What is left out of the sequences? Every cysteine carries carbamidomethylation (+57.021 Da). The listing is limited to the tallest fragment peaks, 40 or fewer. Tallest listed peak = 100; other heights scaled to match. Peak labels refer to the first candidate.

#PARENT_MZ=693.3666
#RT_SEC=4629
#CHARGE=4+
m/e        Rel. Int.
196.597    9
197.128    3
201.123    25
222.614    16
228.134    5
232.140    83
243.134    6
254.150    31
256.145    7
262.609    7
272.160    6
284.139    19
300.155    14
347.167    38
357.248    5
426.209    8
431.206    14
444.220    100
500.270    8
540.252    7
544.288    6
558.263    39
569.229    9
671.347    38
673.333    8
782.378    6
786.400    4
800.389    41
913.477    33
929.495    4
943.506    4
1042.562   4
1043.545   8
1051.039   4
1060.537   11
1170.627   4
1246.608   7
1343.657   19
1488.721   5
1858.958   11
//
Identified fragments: y4 = 444.220; y2 = 232.140; y7 = 800.389; y5 = 558.263; y3 = 347.167; y6 = 671.347; y8 = 913.477; b3-H2O = 254.150; b2 = 201.123; y11 = 1343.657; internal PW = 284.139; y4++ = 222.614; internal AID = 300.155; internal PWF = 431.206; y9 = 1060.537; b5 = 500.270; internal PWFLE = 673.333; y4-H2O = 426.209; internal PW-CO = 256.145; y10 = 1246.608; y7-H2O = 782.378; internal LE = 243.134; b3 = 272.160; internal PWFL = 544.288; internal VQ = 228.134; b16++ = 929.495; b9 = 943.506; b11 = 1170.627
Leading candidate: VTAIDISKDVQKEPWFLEINPN[Deamidated]GR
Chance of being right: 99%
Could also be: none
Mods: deamidation on N22
Molecular formula: C125H196N32O39
Precursor error: +1.3 ppm
Share of listed intensity explained: 89%
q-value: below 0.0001
Species: Sordaria macrospora
Precursor neutral mass: 2769.437 Da
Stretches of unproven order: V1-T2, I4-D5, I6-D9, V10-Q11, K12-E13, G23-R24

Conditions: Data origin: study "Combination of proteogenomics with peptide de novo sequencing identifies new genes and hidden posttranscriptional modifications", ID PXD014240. Taxonomy: Sordaria macrospora. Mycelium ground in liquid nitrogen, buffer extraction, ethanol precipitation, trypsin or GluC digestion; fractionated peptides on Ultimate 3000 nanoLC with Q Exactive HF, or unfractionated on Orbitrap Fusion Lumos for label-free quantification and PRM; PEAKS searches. The sample: strain: R19027 (wild type); genotype: wild type; genome: PRJNA391581; material: mycelium; time: 7 days; medium: BMM liquid medium; method: trypsin digestion, pH 8. The peptides result from digestion with trypsin.